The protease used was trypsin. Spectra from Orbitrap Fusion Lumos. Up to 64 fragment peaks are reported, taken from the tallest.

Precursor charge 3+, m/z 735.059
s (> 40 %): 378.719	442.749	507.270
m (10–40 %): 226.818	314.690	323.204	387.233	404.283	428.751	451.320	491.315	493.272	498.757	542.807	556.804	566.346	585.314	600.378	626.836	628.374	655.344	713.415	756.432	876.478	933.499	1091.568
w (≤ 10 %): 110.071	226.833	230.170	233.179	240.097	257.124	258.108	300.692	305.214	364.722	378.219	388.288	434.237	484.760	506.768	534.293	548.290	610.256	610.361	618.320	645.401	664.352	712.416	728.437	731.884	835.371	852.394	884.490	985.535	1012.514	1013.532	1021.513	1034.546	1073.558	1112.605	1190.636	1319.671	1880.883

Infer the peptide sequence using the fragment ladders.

From precursor m/z 735.059 and charge 3+, the neutral mass comes to 2202.155 Da.

y-ion series, C-terminus onward, starting at 19.018 (water plus a proton):
y1 451.320: +432.302 = K(+304.21)
y2 566.346: +115.026 = D
y3 713.415: +147.069 = F
y4 876.478: +163.063 = Y
y5 933.499: +57.021 = G
y6 1034.546: +101.047 = T
y7 1091.568: +57.022 = G
y8 1190.636: +99.068 = V
y9 1319.671: +129.035 = E
End of the y ladder to MH+: 883.49 = unidentified residues

b-ion ladder, read starting at the N-terminus, from a single proton (1.007):
b1 404.283: +403.276 = V with the terminal +304.21
b2 491.315: +87.032 = S
b3 628.374: +137.059 = H
b4 756.432: +128.058 = Q
b5 884.490: +128.058 = Q
b6 1013.532: +129.042 = E
b7 1112.605: +99.073 = V

Assigned peptide [TMTpro]-VSHQQEVGTGYFDK[TMTpro], theoretical mass 2202.157 Da.

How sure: 99%
Assignments: 110.071 -> imm(H) | 240.097 -> internal QE-H2O | 257.124 -> internal QQ | 258.108 -> internal QE | 305.214 -> intact tag | 314.690 -> b3++ | 378.719 -> b4++ | 404.283 -> b1 | 434.237 -> b5-NH3++ | 442.749 -> b5++ | 451.320 -> y1 | 491.315 -> b2 | 498.757 -> b6-NH3++ | 507.270 -> b6++ | 548.290 -> b7-NH3++ | 556.804 -> b7++ | 566.346 -> y2 | 585.314 -> b8++ | 600.378 -> a3 | 610.361 -> b3-H2O | 626.836 -> b9-H2O++ | 628.374 -> b3 | 655.344 -> b10-H2O++ | 664.352 -> b10++ | 713.415 -> y3 | 728.437 -> a4 | 756.432 -> b4 | 876.478 -> y4 | 884.490 -> b5 | 933.499 -> y5 | 985.535 -> a6 | 1013.532 -> b6 | 1034.546 -> y6 | 1073.558 -> y7-H2O | 1091.568 -> y7 | 1112.605 -> b7 | 1190.636 -> y8 | 1319.671 -> y9